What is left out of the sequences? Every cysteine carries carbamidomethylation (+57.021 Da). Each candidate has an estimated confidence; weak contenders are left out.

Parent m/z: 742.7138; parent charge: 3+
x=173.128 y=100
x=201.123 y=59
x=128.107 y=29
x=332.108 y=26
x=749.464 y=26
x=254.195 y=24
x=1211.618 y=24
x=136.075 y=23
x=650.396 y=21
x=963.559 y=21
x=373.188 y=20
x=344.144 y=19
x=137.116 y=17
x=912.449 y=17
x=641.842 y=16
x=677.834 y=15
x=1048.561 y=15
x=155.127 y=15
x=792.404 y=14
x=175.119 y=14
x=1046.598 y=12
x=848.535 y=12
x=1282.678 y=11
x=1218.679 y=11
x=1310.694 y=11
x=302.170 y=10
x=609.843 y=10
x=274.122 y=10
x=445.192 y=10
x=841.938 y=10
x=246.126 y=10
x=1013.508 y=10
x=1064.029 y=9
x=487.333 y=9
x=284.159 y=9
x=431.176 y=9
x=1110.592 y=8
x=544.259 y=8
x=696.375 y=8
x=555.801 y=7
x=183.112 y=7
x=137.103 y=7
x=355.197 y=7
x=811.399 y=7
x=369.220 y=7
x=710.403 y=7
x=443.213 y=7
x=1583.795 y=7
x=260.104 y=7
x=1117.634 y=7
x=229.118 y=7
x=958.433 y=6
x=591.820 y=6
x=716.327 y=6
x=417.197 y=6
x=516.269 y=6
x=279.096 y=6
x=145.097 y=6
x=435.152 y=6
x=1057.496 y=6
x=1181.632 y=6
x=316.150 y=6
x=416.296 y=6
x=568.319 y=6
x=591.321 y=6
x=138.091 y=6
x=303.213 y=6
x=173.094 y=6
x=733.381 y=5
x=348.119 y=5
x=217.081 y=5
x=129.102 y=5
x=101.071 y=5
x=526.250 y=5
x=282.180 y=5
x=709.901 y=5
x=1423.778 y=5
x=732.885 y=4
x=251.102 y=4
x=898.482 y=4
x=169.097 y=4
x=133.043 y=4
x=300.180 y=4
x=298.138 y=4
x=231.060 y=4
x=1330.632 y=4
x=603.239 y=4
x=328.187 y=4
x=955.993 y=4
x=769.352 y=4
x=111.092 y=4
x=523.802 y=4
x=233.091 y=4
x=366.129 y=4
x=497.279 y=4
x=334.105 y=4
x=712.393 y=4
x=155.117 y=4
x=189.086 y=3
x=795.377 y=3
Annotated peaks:
155.127	y_1
254.195	y_2
369.220	y_3
497.279	y_4
568.319	y_5
696.375	y_6
811.399	y_7
912.449	y_8
1048.561	y_9
1211.618	y_10
1310.694	y_11
1423.778	y_12
712.393	y_12^2+
1583.795	y_13
792.404	y_13^2+
841.938	y_14^2+
898.482	y_15^2+
955.993	y_16^2+
1013.508	y_17^2+
1064.029	y_18^2+
201.123	b_2
316.150	b_3
431.176	b_4
544.259	b_5
137.116	y_1-H2O
516.269	y_9-NH3^2+
183.112	b_2-H2O
298.138	b_3-H2O
526.250	b_5-H2O
173.128	a_2
189.086	int TD-CO
217.081	int TD
229.118	int DL
231.060	int DD
246.126	int CL-CO
260.104	int VC
274.122	int CL
300.180	int YK[Label:13C(6)15N(2)]
328.187	int DLV
332.108	int TDD
344.144	int DDL
373.188	int LVC
443.213	int DDLV
445.192	int TDDL
101.071	Imm-Q
133.043	Imm-C(cam)
136.075	Imm-Y
Leading candidate: VTDDLVCLVYK[Label:13C(6)15N(2)]TDQAQDVK[Label:13C(6)15N(2)]
How sure: 99%
Error: -1.1 ppm
Bond coverage: 18 of 18
Protein: Signal recognition particle 9 kDa protein (SRP9, P49458)
Location: 42-60

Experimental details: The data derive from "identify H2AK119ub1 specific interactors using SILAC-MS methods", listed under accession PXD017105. Sample organism: Homo sapiens. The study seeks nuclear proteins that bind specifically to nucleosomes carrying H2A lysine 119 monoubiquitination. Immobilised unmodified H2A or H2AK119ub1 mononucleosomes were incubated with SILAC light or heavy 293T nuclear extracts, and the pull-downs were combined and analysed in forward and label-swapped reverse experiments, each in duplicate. Sample conditions: strain: HEK293T; material: nuclear extract pull-down; extract: mononucleosome pull-down, in-gel digest; bait: H2AK119ub1 mononucleosome and unmodified H2A mononucleosome mixed. Protein cleavage by trypsin. Mass spectrometer Q Exactive, fragmentation HCD.